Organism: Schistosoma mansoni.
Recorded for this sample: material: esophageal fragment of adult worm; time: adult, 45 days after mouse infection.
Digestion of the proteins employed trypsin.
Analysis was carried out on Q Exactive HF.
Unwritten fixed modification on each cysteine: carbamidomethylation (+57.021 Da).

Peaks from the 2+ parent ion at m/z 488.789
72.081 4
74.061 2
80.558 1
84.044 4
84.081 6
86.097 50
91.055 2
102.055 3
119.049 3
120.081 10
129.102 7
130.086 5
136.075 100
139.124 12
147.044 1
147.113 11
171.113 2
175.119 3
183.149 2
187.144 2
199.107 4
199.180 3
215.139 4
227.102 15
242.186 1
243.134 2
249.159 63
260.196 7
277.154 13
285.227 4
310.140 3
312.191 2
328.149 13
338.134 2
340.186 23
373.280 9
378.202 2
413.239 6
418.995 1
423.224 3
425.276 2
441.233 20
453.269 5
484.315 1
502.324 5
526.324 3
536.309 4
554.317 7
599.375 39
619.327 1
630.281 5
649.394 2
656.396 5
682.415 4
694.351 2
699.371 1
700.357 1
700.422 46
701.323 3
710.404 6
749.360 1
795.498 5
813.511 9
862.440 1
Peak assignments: 147.113 is y1, 260.196 is y2, 373.280 is y3, 502.324 is y4, 599.375 is y5, 700.422 is y6, 813.511 is y7, 277.154 is b2, 378.202 is b3, 129.102 is y1-18, 130.086 is y1-17, 242.186 is y2-18, 484.315 is y4-18, 682.415 is y6-18, 795.498 is y7-18, 699.371 is b6-18, 249.159 is a2, 171.113 is internal TP-28, 187.144 is internal LT-28, 199.107 is internal TP, 215.139 is internal LT, 227.102 is internal PE, 243.134 is internal EI, 310.140 is internal TPE-18, 312.191 is internal LTP, 328.149 is internal TPE, 340.186 is internal PEI, 441.233 is internal LTPE, 453.269 is internal PEII, 74.061 is immonium T, 84.044 is immonium E-18, 84.081 is immonium K-17, 86.097 is immonium L/I, 102.055 is immonium E, 136.075 is immonium Y
Match: YLTPEIIK (99%)
Chemical formula: C47H77N9O13
Calculated mass: 975.5641 Da
Observed mass: 975.563 Da
Stretches of unproven order: none